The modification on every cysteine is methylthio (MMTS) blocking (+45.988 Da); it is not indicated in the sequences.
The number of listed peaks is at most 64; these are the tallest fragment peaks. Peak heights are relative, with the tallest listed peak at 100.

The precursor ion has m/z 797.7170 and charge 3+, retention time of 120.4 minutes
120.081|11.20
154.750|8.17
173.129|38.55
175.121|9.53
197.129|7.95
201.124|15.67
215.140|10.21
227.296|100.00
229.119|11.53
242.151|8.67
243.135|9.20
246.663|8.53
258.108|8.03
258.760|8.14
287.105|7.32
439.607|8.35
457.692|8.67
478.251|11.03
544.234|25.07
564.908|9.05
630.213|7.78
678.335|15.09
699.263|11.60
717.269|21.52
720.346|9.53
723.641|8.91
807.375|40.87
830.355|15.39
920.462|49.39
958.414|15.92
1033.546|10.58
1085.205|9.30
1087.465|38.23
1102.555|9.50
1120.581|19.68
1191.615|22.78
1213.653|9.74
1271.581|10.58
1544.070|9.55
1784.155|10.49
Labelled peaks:
* 478.251 = y(4)
* 678.335 = y(6) +AE
* 807.375 = y(7) +E
* 920.462 = y(8) +I
* 1033.546 = y(9) +L
* 1120.581 = y(10) +S
* 1191.615 = y(11) +A
* 717.269 = b(6)
* 830.355 = b(7) +L
* 958.414 = b(8) +Q
* 1087.465 = b(9) +E
* 544.234 = b(9)^2+
* 1271.581 = b(11) +IA
* 1102.555 = y(10)-H2O
* 699.263 = b(6)-H2O
* 173.129 = int SL-CO
* 197.129 = int TL-H2O
* 201.124 = int SL
* 215.140 = int TL
* 242.151 = int LQ
* 243.135 = int EI
* 258.108 = int QE
Leading candidate: LHESCTLQEIASLIEAETTEK (confidence 98%)
Modifications: only the fixed ones
Calculated monoisotopic mass: 2390.1345 Da
Matched intensity: 62%
Cleavages seen: 11 of 20
Measured neutral mass: 2390.129 Da

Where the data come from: The sample under study is from Arabidopsis thaliana. Experimental condition: strain: Col-0; material: seedlings, 7-day-old; extract: streptavidin pull-down of biotinylated proteins, on-bead trypsin digest. Cleavage enzyme: trypsin. Fragmentation was carried out by HCD, with Orbitrap Exploris 480 as the instrument.